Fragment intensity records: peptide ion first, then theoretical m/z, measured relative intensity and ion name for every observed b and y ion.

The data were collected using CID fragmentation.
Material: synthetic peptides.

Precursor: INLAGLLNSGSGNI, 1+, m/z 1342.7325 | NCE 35
469.277 4 b5
534.252 5 y6
582.361 17 b6
648.295 50 y7
695.445 17 b7
761.379 72 y8
809.488 14 b8
874.463 11 y9
896.520 66 b9
931.484 100 y10
953.541 20 b10
1002.521 33 y11
1040.573 33 b11
1097.595 32 b12
1115.605 52 y12
1211.638 97 b13
1229.648 17 y13

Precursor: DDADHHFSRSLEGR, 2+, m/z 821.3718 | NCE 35
232.140 1 y2
302.098 1 b3
361.183 1 y3
417.125 1 b4
463.175 1 b8^2
474.267 1 y4
541.226 1 b9^2
544.783 1 y9^2
554.184 1 b5
561.299 2 y5
584.742 1 b10^2
613.313 100 y10^2
641.284 1 b11^2
670.826 2 y11^2
691.243 1 b6
705.805 2 b12^2
706.345 43 y12^2
717.400 1 y6
734.316 1 b13^2
763.858 29 y13^2
804.432 9 y7
838.311 1 b7
951.501 1 y8
1081.445 1 b9
1088.560 1 y9
1168.477 1 b10
1281.561 1 b11
1340.645 1 y11
1410.603 7 b12
1411.682 2 y12
1467.625 1 b13

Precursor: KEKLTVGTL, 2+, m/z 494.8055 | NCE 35
233.150 54 y2
250.166 1 b4^2
258.145 21 b2
290.171 32 y3
350.224 7 b6^2
366.237 4 y7^2
378.734 1 b7^2
386.240 34 b3
389.239 26 y4
429.258 95 b8^2
490.287 3 y5
499.324 3 b4
600.372 46 b5
603.371 15 y6
699.440 95 b6
731.466 64 y7
756.461 37 b7
857.509 28 b8
860.509 100 y8

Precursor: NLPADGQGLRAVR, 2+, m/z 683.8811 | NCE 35
228.134 1 b2
274.187 1 y2
325.187 1 b3
336.219 1 y6^2
345.224 3 y3
396.224 1 b4
400.248 1 y7^2
428.759 100 y8^2
486.273 1 y9^2
501.326 1 y4
511.251 2 b5
521.791 1 y10^2
547.291 1 b11^2
568.273 1 b6
570.318 17 y11^2
596.825 1 b12^2
614.410 1 y5
626.860 3 y12^2
671.431 1 y6
696.331 1 b7
753.353 1 b8
799.490 1 y7
856.511 10 y8
866.437 1 b9
971.538 1 y9
1022.538 1 b10
1042.575 1 y10
1093.575 1 b11
1139.628 2 y11
1192.643 7 b12

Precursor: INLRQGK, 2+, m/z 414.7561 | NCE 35
147.113 6 y1
204.134 5 y2
228.134 32 b2
249.163 1 b4^2
301.193 11 y5^2
313.193 2 b5^2
332.193 9 y3
341.218 9 b3
341.703 4 b6^2
358.214 100 y6^2
488.294 26 y4
497.319 15 b4
601.378 80 y5
625.378 14 b5
682.399 22 b6
715.421 39 y6

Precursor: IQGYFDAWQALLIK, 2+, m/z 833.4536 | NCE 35
242.150 7 b2
260.197 4 y2
299.171 8 b3
373.281 19 y3
436.274 1 y7^2
462.235 9 b4
471.792 1 y8^2
486.365 10 y4
529.306 1 y9^2
557.402 16 y5
602.840 1 y10^2
609.303 5 b5
684.372 3 y11^2
685.461 23 y6
712.882 1 y12^2
724.330 8 b6
776.912 29 y13^2
795.367 7 b7
871.540 34 y7
942.577 25 y8
981.446 7 b8
1057.604 49 y9
1109.505 7 b9
1180.542 9 b10
1204.672 78 y10
1293.626 18 b11
1367.736 11 y11
1406.710 12 b12
1424.757 100 y12
1519.794 9 b13
1552.816 1 y13

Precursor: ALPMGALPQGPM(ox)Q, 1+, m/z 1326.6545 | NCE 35
391.165 1 y3
413.222 1 b4
448.186 4 y4
470.243 1 b5
541.280 2 b6
576.245 1 y5
654.364 5 b7
673.297 100 y6
751.417 1 b8
786.381 10 y7
857.419 1 y8
879.476 10 b9
914.440 6 y9
936.497 11 b10
1033.550 1 b11
1045.480 1 y10
1142.533 71 y11
1180.585 11 b12
1255.617 1 y12

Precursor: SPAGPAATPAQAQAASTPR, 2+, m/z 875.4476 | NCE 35
272.172 2 y2
313.151 1 b4
373.219 2 y3
410.203 1 b5
460.251 4 y4
465.244 2 y9^2
481.241 2 b6
531.289 4 y5
549.289 1 y11^2
552.278 9 b7
599.812 1 y12^2
602.326 6 y6
635.331 18 y13^2
653.325 13 b8
670.849 1 y14^2
719.376 15 y15^2
730.384 5 y7
747.887 13 y16^2
750.378 1 b9
783.405 4 y17^2
801.421 7 y8
821.415 1 b10
831.932 3 y18^2
929.480 4 y9
949.474 2 b11
1000.517 2 y10
1020.511 2 b12
1097.570 100 y11
1148.569 3 b13
1198.617 45 y12
1219.607 2 b14
1269.655 14 y13
1290.644 3 b15
1340.692 2 y14
1377.676 1 b16
1437.745 6 y15
1478.723 2 b17
1494.766 2 y16
1565.803 2 y17
1575.776 1 b18

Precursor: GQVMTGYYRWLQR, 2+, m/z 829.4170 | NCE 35
285.156 22 b3
303.178 11 y2
416.196 25 b4
416.262 25 y3
461.256 3 y6^2
517.244 7 b5
542.788 8 y7^2
571.299 19 y8^2
574.265 4 b6
602.341 76 y4
621.790 17 b10^2
621.823 17 y9^2
687.343 33 y10^2
736.877 40 y11^2
737.329 40 b7
742.361 20 b12^2
758.442 13 y5
900.392 6 b8
921.505 9 y6
1056.493 47 b9
1084.569 5 y7
1141.590 11 y8
1242.572 22 b10
1242.638 22 y9
1355.656 31 b11
1373.678 7 y10
1472.747 1 y11
1483.715 100 b12

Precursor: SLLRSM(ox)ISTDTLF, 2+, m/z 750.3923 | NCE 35
279.170 4 y2
314.207 1 b3
380.218 1 y3
409.234 1 b7^2
452.750 1 b8^2
470.309 9 b4
495.245 2 y4
503.273 1 b9^2
557.341 2 b5
560.787 3 b10^2
593.792 23 y10^2
596.293 4 y5
611.311 67 b11^2
650.334 20 y11^2
667.853 100 b12^2
683.325 9 y6
704.376 9 b6
796.409 4 y7
817.460 34 b7
904.492 10 b8
943.444 1 y8
1005.540 10 b9
1030.476 5 y9
1120.567 9 b10
1186.577 3 y10
1221.614 20 b11
1299.661 1 y11
1334.698 2 b12

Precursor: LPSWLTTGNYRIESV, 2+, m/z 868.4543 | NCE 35
298.176 2 b3
334.161 1 y3
447.245 1 y4
469.241 1 y8^2
484.255 19 b4
570.288 2 y10^2
597.340 13 b5
603.346 16 y5
626.830 1 y11^2
645.336 11 b11^2
698.387 6 b6
701.878 11 b12^2
719.870 4 y12^2
763.386 9 y13^2
766.399 54 b13^2
766.409 54 y6
799.435 4 b7
809.915 21 b14^2
811.912 36 y14^2
856.456 1 b8
880.452 12 y7
937.474 49 y8
970.499 4 b9
1038.521 48 y9
1133.563 3 b10
1139.569 100 y10
1252.653 42 y11
1289.664 10 b11
1402.748 8 b12
1438.733 10 y12
1525.765 14 y13
1531.790 3 b13
1618.822 1 b14
1622.817 1 y14